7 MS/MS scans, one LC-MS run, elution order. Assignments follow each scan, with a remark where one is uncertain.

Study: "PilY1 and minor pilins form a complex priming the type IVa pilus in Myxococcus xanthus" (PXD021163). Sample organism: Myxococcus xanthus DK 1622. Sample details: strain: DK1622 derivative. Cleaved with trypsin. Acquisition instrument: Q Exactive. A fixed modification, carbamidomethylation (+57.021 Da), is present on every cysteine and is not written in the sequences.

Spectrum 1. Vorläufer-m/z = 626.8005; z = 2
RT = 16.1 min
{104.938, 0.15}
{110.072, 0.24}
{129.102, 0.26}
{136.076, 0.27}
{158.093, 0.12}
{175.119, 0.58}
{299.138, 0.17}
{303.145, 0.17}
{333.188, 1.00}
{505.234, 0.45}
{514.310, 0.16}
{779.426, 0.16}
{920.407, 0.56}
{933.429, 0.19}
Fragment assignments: y1 +R (175.119) | y3 +GT (333.188) | y5 +GD (505.234) | y9 (933.429) | b8 (920.407) | y1-NH3 (158.093) | b2-NH3 (303.145) | imm. Y (136.076)
ID: YRLEADGDGTR
Probability: 0.90

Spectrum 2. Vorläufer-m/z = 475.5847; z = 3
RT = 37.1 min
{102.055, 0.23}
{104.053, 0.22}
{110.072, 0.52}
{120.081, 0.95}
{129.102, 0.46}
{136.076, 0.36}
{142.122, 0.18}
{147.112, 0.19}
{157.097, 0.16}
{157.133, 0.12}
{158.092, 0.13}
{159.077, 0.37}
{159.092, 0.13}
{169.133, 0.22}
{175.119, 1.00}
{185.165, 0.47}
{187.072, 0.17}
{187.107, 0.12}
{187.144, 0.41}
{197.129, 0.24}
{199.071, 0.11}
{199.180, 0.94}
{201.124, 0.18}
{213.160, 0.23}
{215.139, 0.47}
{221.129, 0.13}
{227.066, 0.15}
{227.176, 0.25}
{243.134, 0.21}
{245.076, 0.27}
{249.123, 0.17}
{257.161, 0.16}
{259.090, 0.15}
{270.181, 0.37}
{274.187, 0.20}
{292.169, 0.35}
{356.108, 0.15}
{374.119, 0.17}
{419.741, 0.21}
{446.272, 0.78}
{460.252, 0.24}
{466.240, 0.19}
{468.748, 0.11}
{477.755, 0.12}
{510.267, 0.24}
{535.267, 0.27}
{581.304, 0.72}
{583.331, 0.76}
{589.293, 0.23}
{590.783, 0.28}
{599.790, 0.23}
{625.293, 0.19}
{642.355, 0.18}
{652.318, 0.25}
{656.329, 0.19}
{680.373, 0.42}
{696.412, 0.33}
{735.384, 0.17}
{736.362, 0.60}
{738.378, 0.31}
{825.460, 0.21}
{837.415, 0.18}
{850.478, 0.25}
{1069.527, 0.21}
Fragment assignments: y1 +R (175.119) | y4 +GTI (446.272) | y5 +H (583.331) | y5^2 (292.169) | y6 +L (696.412) | y7 +E (825.460) | y8^2 +E (477.755) | y9 +D (1069.527) | y9^2 (535.267) | y10^2 +E (599.790) | y11^2 +L (656.329) | b2 +IL (227.176) | y1-NH3 (158.092) | y8-H2O^2 (468.748) | y10-H2O^2 (590.783) | a2 (199.180) | int. EDE-H2O (356.108) | int. EDE (374.119) | imm. E (102.055) | imm. H (110.072)
ID: ILEDEELHGTIR
Probability: 0.99

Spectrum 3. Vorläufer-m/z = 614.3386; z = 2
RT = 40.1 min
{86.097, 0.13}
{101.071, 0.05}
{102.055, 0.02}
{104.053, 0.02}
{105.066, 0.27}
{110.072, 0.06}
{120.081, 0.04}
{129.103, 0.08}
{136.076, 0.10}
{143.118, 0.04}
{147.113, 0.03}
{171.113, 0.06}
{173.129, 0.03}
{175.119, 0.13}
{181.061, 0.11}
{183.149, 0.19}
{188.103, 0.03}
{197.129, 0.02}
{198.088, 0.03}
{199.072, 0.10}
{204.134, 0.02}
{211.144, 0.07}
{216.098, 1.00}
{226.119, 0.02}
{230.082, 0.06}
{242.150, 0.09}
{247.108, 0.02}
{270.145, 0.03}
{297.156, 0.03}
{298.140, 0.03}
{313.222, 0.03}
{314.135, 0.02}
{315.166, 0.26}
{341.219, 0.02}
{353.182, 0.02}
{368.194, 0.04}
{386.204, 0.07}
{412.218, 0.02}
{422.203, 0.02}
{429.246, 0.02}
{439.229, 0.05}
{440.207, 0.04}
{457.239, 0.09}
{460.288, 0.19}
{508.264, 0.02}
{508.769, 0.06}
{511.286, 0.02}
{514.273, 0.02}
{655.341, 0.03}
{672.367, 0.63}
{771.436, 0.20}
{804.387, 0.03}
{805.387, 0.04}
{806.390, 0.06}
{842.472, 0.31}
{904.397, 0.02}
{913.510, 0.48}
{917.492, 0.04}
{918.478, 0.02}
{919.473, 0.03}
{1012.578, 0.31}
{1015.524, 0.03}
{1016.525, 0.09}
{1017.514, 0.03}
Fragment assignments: y1 +R (175.119) | y4 +TLA (460.288) | y6 +PD (672.367) | y7 +V (771.436) | y8 +A (842.472) | y9 +A (913.510) | y10 +V (1012.578) | b2 +SQ (216.098) | b3 +V (315.166) | b4 +A (386.204) | b5 +A (457.239) | y6-NH3 (655.341) | b2-H2O (198.088) | b2-NH3 (199.072) | b3-H2O (297.156) | b3-NH3 (298.140) | b4-H2O (368.194) | b5-H2O (439.229) | a2 (188.103) | a5 (429.246) | int. VA-CO (143.118) | int. VA (171.113) | int. VP (197.129) | int. VAA (242.150) | int. PDT (314.135) | int. VAAV (341.219) | imm. L/I (86.097) | imm. Q (101.071)
ID: SQVAAVPDTLAR
Probability: 0.99

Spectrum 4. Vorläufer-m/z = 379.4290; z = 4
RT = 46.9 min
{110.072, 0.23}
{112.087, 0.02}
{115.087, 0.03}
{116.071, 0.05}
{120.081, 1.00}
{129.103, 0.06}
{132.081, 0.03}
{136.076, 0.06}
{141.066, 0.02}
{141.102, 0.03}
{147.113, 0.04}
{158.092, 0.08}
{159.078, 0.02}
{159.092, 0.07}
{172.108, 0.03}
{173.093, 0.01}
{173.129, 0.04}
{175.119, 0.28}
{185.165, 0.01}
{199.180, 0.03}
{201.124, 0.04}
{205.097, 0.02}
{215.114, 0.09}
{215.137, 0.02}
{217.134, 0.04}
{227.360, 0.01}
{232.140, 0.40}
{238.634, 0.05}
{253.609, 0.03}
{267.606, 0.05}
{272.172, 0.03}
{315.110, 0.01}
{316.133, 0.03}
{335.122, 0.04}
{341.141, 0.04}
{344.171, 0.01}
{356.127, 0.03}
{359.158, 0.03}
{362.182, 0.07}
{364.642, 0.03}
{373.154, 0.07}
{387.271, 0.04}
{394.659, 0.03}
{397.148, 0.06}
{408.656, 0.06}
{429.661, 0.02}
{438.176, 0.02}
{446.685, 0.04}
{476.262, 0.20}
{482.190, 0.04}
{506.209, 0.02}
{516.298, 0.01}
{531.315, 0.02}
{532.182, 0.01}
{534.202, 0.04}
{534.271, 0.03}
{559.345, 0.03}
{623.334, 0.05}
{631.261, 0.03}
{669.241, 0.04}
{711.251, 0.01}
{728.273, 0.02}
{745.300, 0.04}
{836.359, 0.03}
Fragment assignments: y1 +R (175.119) | y2 +G (232.140) | y4 +PF (476.262) | y4^2 (238.634) | y5 +F (623.334) | b7 (745.300) | b7^2 (373.154) | b8^2 +F (446.685) | y1-NH3 (158.092) | y2-NH3 (215.114) | y3-NH3 (362.182) | b7-NH3 (728.273) | b7-NH3^2 (364.642) | b8-NH3^2 (438.176) | int. FG (205.097) | int. HGSD (397.148) | int. PHGSDH (631.261) | imm. H (110.072) | imm. R-NH3 (112.087) | imm. F (120.081)
ID: NPHGSDHFFPFGR
Probability: 0.90

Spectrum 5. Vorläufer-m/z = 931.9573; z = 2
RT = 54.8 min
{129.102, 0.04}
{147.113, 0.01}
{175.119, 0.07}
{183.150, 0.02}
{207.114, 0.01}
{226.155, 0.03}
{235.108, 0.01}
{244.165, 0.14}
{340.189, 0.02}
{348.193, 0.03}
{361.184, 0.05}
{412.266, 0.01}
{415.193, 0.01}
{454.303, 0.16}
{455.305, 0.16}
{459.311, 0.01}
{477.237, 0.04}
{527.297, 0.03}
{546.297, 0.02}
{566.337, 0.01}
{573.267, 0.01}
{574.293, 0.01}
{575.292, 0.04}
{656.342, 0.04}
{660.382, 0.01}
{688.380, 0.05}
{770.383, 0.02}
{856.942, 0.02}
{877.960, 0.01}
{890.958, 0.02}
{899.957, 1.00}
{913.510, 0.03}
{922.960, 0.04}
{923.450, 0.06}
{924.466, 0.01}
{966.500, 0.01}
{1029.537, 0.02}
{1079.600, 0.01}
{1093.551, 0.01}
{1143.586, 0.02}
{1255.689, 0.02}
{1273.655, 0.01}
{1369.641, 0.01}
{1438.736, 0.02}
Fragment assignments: y1 +R (175.119) | y3 +GE (361.184) | y9 (1093.551) | b4 (412.266) | b5 +D (527.297) | b6 +E (656.342) | b7 +N (770.383) | b9 +PV (966.500) | b10 +L (1079.600) | y9-CH4SO (1029.537) | y10-CH4SO (1143.586) | b13-CH4SO (1438.736) | parent-CH4SO^2 (899.957) | parent-H2O^2 (922.960) | parent-NH3^2 (923.450)
ID: AAIRDENPVLM[Oxidation]FEGER
Probability: 0.45
Alternative assignments: AAIRDENPVIM[Oxidation]FEGER, 0.45
The I/L forms fit the peaks equally well.

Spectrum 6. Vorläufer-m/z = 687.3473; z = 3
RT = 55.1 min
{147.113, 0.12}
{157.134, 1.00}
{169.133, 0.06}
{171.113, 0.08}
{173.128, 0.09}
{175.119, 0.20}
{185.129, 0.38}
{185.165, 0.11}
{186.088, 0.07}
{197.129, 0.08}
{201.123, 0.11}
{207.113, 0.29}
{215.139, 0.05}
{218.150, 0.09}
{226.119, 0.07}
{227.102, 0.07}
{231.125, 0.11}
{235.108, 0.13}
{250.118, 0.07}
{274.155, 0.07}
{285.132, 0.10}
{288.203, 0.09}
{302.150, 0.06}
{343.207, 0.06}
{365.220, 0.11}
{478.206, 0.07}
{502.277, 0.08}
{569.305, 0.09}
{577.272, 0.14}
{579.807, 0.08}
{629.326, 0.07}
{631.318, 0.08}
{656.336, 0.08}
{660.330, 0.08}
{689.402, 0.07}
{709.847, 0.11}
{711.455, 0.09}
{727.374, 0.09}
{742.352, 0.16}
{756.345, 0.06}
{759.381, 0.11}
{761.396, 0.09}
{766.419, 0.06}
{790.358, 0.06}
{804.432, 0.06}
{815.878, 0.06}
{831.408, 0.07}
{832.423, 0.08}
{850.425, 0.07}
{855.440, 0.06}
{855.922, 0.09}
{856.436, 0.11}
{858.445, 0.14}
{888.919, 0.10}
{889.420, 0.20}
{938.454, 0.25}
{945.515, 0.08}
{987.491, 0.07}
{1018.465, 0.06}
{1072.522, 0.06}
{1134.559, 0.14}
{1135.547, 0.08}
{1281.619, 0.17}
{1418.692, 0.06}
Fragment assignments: y1 +K (147.113) | y2 +A (218.150) | y3 +F (365.220) | y4 +H (502.277) | y5 +E (631.318) | y6 +Q (759.381) | y7 +V (858.445) | y8 +E (987.491) | y9 +F (1134.559) | y10 +F (1281.619) | y11 +H (1418.692) | y11^2 (709.847) | y13^2 +DK (831.408) | y14^2 +D (888.919) | y15^2 +V (938.454) | b2 +AI (185.129) | y2-NH3 (201.123) | y6-NH3 (742.352) | b7-H2O (761.396) | a2 (157.134) | int. HF (285.132) | y14^2 isotope (889.420)
ID: AIVDDKHFFEVQEHFAK
Probability: 0.99

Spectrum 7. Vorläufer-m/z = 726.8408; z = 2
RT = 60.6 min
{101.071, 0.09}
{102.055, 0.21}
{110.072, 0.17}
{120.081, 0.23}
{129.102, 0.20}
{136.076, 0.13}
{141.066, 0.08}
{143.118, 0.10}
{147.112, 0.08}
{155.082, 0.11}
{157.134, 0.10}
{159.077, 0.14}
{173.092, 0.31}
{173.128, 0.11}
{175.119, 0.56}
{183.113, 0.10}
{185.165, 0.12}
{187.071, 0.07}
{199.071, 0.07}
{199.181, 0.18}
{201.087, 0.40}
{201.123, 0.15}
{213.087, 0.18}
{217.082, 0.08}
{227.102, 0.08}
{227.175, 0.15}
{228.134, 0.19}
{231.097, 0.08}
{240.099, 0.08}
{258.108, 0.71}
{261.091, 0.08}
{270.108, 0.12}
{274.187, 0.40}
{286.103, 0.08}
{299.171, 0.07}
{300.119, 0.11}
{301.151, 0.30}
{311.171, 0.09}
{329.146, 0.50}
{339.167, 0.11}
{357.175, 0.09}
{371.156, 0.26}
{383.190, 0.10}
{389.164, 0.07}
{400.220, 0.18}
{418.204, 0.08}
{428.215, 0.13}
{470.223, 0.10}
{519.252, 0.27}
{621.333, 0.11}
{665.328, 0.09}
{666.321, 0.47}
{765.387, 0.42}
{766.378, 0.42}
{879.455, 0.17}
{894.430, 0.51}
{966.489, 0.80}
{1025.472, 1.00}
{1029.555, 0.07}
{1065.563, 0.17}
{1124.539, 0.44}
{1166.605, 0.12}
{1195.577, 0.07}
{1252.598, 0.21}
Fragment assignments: y1 +R (175.119) | y3 +QD (418.204) | y4 +T (519.252) | y5 +F (666.321) | y6 +V (765.387) | y7 +E (894.430) | y8 +M (1025.472) | y9 +V (1124.539) | y10 +A (1195.577) | y11 +G (1252.598) | b2 +AE (201.087) | b3 +G (258.108) | b4 +A (329.146) | b5 +V (428.215) | b3-H2O (240.099) | a2 (173.092) | a4 (301.151) | a5 (400.220) | int. EG (187.071) | int. GAV (228.134) | int. ME (261.091) | int. EGAV (357.175) | imm. Q (101.071) | imm. E (102.055) | imm. F (120.081)
ID: AEGAVMEVFTQDR
Probability: 0.99
Probably mixed in: ASETVSLTFEDVR, charge 2, m/z 727.36; its peaks: b2 (159.077) | y2 (274.187) | b4 (389.164) | y5 (665.328) | y6 (766.378) | y7 (879.455) | y8 (966.489) | y9 (1065.563) | y10 (1166.605)